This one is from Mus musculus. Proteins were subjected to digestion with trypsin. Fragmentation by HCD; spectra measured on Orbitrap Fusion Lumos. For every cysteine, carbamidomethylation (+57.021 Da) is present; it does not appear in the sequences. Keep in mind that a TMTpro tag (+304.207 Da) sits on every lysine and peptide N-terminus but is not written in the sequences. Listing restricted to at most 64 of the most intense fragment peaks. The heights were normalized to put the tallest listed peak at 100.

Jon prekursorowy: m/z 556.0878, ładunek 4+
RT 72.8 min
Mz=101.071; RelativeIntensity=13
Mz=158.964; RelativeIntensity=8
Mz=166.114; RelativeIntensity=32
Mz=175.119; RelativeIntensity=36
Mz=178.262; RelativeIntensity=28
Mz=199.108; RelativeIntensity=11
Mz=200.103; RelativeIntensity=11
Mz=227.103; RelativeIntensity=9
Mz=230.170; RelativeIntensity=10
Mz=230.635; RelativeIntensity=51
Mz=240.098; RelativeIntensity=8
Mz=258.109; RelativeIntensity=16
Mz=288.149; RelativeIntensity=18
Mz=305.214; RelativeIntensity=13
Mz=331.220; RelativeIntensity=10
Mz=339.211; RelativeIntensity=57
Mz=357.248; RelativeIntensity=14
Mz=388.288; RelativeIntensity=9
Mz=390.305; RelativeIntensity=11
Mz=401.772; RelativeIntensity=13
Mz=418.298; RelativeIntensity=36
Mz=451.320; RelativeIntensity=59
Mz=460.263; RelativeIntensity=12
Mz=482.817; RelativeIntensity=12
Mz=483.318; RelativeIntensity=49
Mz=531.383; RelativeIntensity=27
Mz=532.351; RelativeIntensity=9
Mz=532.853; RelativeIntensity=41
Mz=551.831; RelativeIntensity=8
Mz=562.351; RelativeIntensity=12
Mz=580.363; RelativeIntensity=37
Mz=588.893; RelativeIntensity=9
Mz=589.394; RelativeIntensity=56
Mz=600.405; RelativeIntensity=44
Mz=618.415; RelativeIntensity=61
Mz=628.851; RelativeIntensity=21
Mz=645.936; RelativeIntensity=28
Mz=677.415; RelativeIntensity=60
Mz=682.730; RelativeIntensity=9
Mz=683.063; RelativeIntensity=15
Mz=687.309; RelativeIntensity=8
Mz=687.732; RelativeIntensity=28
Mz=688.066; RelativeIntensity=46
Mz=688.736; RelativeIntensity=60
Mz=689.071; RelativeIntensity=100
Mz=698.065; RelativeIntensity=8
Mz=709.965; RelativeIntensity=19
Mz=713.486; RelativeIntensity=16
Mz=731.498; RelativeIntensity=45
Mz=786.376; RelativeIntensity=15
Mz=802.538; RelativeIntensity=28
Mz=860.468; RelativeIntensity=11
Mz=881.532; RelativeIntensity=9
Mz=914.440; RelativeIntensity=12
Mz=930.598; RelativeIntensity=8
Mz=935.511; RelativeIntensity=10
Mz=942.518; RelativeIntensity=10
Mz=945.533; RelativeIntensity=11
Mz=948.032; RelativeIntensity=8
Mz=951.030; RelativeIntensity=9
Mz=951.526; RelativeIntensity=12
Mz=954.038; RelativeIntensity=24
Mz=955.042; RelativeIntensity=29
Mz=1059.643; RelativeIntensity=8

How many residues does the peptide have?
Its length is 13 residues.

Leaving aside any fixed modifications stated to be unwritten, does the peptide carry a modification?
Modifications to report: none.

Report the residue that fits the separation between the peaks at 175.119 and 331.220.
The step is 156.101; arginine (R) has residue mass 156.101 and matches it.

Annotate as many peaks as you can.
y1 +R (175.119), y2 +R (331.220), y2²⁺ (166.114), y3 +E (460.263), y3²⁺ (230.635), y4²⁺ +D (288.149), y10²⁺ (628.851), b1 +L (418.298), b3²⁺ +KD (483.318), b4²⁺ +V (532.853), b5²⁺ +L (589.394), b6²⁺ +L (645.936), b7²⁺ +Q (709.965), b10²⁺ +VED (881.532), y5-NH3 (687.309), y6-NH3 (786.376), y7-NH3 (914.440), a1 (390.305), prec-NH3⁴⁺ (551.831), immonium Q (101.071), tag ion (305.214)

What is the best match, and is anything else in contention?
LKDVLLQVEDERR (99%)
Probably co-isolated: ILSLAQEQVGNSPEK, charge 4, m/z 556.07; its peaks: y1 (451.320), b2 (531.383), y2 (580.363), b3 (618.415), y3 (677.415), b4 (731.498), b5 (802.538), b6 (930.598), y6 (935.511), b7 (1059.643)